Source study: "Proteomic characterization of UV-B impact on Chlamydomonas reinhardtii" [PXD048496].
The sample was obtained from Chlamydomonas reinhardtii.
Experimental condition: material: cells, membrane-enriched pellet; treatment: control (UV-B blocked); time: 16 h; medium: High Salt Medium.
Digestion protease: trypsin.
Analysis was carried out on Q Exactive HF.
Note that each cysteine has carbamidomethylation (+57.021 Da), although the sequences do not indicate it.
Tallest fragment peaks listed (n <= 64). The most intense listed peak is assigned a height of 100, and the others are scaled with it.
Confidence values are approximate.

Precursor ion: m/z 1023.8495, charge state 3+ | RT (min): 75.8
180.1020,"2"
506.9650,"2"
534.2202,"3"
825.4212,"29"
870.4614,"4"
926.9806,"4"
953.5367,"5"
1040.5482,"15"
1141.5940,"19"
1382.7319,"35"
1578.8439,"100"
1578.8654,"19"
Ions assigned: y7 = 825.4212, y9 +SK = 1040.5482, y10 +T = 1141.5940, y13 +GAL = 1382.7319, y15 +PV = 1578.8654, b5 = 534.2202
Assignment: LM(ox)GSELSGNVVDLCPVGALTSKPYAFTAR
Confidence: 0.90
Mass error: -1.4 ppm
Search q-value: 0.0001
Measured neutral mass: 3068.527 Da